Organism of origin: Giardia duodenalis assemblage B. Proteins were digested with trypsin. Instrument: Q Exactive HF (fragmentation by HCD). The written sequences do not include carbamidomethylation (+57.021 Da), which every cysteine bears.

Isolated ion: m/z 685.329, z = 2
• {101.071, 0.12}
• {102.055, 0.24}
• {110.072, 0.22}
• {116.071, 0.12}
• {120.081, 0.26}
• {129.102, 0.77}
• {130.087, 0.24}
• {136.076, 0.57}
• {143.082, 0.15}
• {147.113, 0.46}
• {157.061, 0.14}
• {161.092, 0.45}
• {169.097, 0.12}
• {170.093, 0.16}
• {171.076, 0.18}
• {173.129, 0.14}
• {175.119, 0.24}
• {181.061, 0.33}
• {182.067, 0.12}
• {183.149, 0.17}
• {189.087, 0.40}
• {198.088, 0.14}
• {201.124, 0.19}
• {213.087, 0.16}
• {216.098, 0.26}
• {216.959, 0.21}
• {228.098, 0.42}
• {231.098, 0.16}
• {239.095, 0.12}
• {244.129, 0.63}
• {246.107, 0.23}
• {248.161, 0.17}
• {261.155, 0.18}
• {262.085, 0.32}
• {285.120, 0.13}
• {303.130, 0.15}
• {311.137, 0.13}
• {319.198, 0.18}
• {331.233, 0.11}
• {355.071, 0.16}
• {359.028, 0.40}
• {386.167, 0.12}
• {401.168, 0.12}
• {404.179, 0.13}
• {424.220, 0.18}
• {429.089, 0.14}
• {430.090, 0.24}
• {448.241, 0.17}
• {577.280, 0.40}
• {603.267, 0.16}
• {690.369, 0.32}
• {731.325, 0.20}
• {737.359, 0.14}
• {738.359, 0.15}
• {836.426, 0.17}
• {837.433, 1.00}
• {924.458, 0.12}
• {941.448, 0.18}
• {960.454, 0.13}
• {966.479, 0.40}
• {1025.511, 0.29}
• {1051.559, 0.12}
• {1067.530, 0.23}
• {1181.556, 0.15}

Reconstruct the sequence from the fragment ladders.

The precursor's neutral mass is 1368.643 Da, given m/z 685.329 and charge 2+.

y series, C-terminal end first, starting from the mass of water plus a proton (19.018):
y1 147.113: +128.095 = K
y2 248.161: +101.048 = T
y3 319.198: +71.037 = A
y4 448.241: +129.043 = E
y5 577.280: +129.039 = E
y6 690.369: +113.089 = L/I
y7 837.433: +147.064 = F
y8 966.479: +129.046 = E
y9 1067.530: +101.051 = T
MH+ exceeds the last y ion by 302.12, corresponding to a gap, left open

b series read N-terminus first; origin at a proton (1.007):
b2 189.087: +188.080 = tentatively G + M, or S + T, order unknown
b3 303.130: +114.043 = N
b4 404.179: +101.049 = T

What the steps support is {188.080}NTEFLEEATK; they leave the rest open. Each L may be isoleucine.

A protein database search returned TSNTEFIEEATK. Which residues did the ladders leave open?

The gap of 188.080 is TS, calculated 188.080.
Total: 1368.641 Da calculated, 1368.643 Da from the precursor.

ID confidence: confident, 99%
Fragment matches:
y1 147.113
y2 248.161
y3 319.198
y4 448.241
y5 577.280
y6 690.369
y7 837.433
y8 966.479
y9 1067.530
b2 189.087
b3 303.130
b4 404.179
y1-H2O 129.102
y1-NH3 130.087
b2-H2O 171.076
b3-H2O 285.120
b4-H2O 386.167
a2 161.092
Imm-E 102.055
Imm-F 120.081